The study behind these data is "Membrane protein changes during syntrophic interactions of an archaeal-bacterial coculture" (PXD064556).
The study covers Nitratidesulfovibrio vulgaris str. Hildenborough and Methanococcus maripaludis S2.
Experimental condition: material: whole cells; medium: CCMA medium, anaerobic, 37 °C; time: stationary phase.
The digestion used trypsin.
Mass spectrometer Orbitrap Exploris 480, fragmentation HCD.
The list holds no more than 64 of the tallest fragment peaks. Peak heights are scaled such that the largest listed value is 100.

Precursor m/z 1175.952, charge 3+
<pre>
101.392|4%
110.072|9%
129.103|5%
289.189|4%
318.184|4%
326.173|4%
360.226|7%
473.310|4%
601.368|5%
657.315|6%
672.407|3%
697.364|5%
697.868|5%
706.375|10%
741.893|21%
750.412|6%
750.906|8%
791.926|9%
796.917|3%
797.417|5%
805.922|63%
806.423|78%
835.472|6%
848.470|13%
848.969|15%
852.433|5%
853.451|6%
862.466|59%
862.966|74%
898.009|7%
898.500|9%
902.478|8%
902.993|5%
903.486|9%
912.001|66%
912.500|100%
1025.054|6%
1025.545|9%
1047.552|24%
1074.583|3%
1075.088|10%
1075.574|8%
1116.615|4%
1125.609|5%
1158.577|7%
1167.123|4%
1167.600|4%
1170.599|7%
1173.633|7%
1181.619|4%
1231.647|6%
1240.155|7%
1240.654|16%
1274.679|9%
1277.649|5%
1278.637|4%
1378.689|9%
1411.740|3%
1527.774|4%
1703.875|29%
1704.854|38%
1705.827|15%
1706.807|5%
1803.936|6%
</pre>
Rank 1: AVFVVDRN(deam)GTITHAQIVPEVTTEPDYAGAIAAAK
Assignment confidence: 0.95
Modified residues: deamidation on N8
Monoisotopic mass: 3524.8151 Da
Share of listed intensity explained: 75%
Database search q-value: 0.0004
From protein: Thiol peroxidase (tpX, Q72CQ5)
Location: 136-169
Neutral mass: 3524.834 Da
Peak identities: 289.189 is y3, 360.226 is y4, 473.310 is y5, 601.368 is y7, 672.407 is y8, 835.472 is y9, 1047.552 is y11, 1277.649 is y13, 1378.689 is y14, 852.433 is y17²⁺, 318.184 is b3, 902.478 is b8, 1173.633 is b11, 1274.679 is b12, 1411.740 is b13, 706.375 is b13²⁺, 741.893 is b14²⁺, 805.922 is b15²⁺, 862.466 is b16²⁺, 912.001 is b17²⁺, 1025.054 is b19²⁺, 1074.583 is b20²⁺, 1240.155 is b23²⁺, 129.103 is y1-H2O, 1158.577 is y12-H2O, 697.364 is b13-H2O²⁺, 697.868 is b13-NH3²⁺, 796.917 is b15-H2O²⁺, 902.993 is b17-H2O²⁺, 903.486 is b17-NH3²⁺, 1167.123 is b22-NH3²⁺, 1231.647 is b23-NH3²⁺, 326.173 is internal-VPE, 657.315 is internal-PEVTTE, 110.072 is imm. H, 797.417 is b15-H2O²⁺ 13C, 806.423 is b15²⁺ 13C, 862.966 is b16²⁺ 13C, 912.500 is b17²⁺ 13C, 1240.654 is b23²⁺ 13C